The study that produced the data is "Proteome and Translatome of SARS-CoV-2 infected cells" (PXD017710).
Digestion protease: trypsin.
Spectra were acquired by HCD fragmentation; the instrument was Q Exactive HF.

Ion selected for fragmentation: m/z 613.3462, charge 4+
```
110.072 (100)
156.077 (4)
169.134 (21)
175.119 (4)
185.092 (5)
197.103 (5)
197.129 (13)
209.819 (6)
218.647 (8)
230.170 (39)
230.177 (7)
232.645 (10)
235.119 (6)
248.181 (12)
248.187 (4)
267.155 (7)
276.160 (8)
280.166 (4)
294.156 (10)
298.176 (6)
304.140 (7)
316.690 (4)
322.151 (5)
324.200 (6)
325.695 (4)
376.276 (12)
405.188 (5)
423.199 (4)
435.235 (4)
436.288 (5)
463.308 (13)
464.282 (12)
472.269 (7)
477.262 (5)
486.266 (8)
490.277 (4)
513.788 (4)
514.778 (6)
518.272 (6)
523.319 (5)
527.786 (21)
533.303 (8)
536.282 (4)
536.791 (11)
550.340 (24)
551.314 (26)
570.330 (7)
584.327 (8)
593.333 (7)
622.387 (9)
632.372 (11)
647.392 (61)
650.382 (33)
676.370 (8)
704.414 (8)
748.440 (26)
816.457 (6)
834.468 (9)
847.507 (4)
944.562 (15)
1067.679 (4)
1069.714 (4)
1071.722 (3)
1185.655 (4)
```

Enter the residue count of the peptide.
Residue count: 19.

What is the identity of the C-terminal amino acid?
K, lysine.

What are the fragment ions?
376.276 [y(1)], 463.308 [y(2)], 550.340 [y(3)], 647.392 [y(4)], 324.200 [y(4)^2+], 748.440 [y(5)], 847.507 [y(6)], 944.562 [y(7)], 464.282 [b(2)], 232.645 [b(2)^2+], 551.314 [b(3)], 276.160 [b(3)^2+], 650.382 [b(4)], 325.695 [b(4)^2+], 834.468 [b(6)], 486.266 [b(7)^2+], 536.791 [b(8)^2+], 1185.655 [b(9)], 593.333 [b(9)^2+], 533.303 [b(3)-18], 267.155 [b(3)-18^2+], 632.372 [b(4)-18], 316.690 [b(4)-18^2+], 816.457 [b(6)-18], 477.262 [b(7)-18^2+], 527.786 [b(8)-18^2+], 584.327 [b(9)-18^2+], 676.370 [b(11)-18^2+], 436.288 [a(2)], 523.319 [a(3)], 622.387 [a(4)], 169.134 [int(VP-28)], 185.092 [int(PS)], 197.129 [int(VP)], 235.119 [int(HP)], 280.166 [int(LPS-18)], 298.176 [int(LPS)], 304.140 [int(PSH-18)], 322.151 [int(PSH)], 423.199 [int(PSHT)], 435.235 [int(LPSH)], 518.272 [int(PSHPV)], 536.282 [int(PSHTL)], 110.072 [imm(H)], 230.170 [cleaved tag]

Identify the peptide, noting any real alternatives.
[+229.1629]-PHSVPSHTLPSHPVTPSSK[+229.1629] [very strong]

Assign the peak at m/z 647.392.
The m/z 647.392 peak is y(4), meaning the last 4 residues (PSSK), charge 1+.

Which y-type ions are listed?
y1, y2, y3, y4, y5, y6 and y7.

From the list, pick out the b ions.
b2, b3, b4, b6, b7, b8 and b9.

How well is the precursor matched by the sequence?
theoretical_mz=613.3444; error=+3.0 ppm.